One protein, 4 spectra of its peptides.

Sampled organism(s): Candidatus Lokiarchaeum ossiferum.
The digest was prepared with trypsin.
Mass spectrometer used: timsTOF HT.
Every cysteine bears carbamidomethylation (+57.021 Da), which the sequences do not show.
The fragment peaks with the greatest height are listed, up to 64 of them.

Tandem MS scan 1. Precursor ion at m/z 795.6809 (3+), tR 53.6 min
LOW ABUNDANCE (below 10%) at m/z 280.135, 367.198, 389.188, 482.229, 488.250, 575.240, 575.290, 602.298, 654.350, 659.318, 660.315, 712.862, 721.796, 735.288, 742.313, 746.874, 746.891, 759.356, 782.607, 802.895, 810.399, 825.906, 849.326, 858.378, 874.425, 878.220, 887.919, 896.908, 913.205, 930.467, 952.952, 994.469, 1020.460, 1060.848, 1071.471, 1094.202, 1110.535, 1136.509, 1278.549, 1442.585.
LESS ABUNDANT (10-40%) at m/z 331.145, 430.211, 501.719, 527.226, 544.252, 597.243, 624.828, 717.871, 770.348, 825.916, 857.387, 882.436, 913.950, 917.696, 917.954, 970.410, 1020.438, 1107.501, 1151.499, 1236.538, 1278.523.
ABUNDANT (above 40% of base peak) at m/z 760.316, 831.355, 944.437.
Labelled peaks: 367.198 y3, 482.229 y4, 597.243 y5, 760.316 y6, 831.355 y7, 944.437 y8, 1107.501 y9, 1236.538 y10, 331.145 b3, 430.211 b4, 544.252 b5, 770.348 b7, 857.387 b8, 1020.438 b9, 1278.523 b11, 742.313 y6-H2O, 527.226 b5-NH3, 735.288 internal PESYEE
What it could be: {"CGLVNPESYEEYLAYDDGYK": 0.99}

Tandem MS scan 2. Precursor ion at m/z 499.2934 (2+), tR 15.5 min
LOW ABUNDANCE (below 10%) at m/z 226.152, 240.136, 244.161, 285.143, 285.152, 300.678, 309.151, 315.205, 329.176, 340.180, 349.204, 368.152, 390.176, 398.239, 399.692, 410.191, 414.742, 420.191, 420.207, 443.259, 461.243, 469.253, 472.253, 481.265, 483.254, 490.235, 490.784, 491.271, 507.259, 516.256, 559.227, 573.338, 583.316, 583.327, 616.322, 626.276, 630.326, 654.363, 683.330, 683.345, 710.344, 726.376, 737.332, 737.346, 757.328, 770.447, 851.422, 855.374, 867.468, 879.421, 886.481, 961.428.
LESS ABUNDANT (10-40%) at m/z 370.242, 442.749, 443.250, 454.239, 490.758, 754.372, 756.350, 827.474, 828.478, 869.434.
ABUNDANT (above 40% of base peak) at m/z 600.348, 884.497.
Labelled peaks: 600.348 y5, 300.678 y5++, 770.447 y7, 827.474 y8, 884.497 y9, 442.749 y9++, 285.152 b4, 398.239 b5, 583.316 y5-NH3, 867.468 y9-NH3, 370.242 a5, 490.784 parent-NH3++, 454.239 internal PNNK, 828.478 y8 M+1
What it could be: {"IGGGIPNNKK": 0.99}

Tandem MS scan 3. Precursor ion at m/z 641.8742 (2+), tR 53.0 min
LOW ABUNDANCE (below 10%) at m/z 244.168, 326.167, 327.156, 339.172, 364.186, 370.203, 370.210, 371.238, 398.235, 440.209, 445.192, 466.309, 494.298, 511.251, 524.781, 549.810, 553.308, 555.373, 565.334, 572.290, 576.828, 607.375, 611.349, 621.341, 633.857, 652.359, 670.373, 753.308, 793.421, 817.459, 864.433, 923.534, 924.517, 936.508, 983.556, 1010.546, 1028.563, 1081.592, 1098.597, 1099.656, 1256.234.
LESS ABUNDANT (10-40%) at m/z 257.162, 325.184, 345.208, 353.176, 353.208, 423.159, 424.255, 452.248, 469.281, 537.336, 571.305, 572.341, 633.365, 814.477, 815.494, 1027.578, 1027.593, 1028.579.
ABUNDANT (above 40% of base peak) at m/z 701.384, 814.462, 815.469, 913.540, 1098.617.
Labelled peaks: 244.168 y2, 345.208 y3, 572.341 y5, 701.384 y6, 814.462 y7, 913.540 y8, 1027.578 y9, 1098.617 y10, 549.810 y10++, 370.210 b4, 469.281 b5, 1010.546 y9-NH3, 1081.592 y10-NH3, 353.176 b4-NH3, 452.248 b5-NH3, 565.334 b6-NH3, 633.365 parent-NH3++, 1028.579 y9 M+1
What it could be: {"ALANVLENLTPK": 0.99}

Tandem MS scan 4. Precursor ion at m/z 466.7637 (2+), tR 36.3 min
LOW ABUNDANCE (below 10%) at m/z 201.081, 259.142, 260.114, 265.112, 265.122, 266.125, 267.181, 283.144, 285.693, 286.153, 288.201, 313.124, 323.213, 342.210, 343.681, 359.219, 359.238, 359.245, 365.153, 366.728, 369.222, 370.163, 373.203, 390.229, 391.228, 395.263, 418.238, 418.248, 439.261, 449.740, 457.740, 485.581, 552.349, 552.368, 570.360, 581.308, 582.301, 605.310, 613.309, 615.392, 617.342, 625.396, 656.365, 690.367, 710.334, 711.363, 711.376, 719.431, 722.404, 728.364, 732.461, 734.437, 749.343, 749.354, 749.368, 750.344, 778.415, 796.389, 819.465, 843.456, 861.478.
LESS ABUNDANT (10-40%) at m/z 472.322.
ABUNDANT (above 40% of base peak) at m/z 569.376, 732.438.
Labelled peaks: 288.201 y2, 359.238 y3, 472.322 y4, 569.376 y5, 732.438 y6, 861.478 y7, 342.210 y3-NH3, 552.349 y5-NH3, 395.263 internal PLAI
What it could be: {"AEYPLAIR": 0.99}

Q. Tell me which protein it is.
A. 4Fe-4S ferredoxin-type domain-containing protein (NEF87_001208, A0ABY6HN34).

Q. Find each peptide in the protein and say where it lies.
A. CGLVNPESYEEYLAYDDGYK (159-178), ALANVLENLTPK (179-190), AEYPLAIR (277-284), IGGGIPNNKK (419-428).

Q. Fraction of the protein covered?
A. 50 out of 642 residues (8%).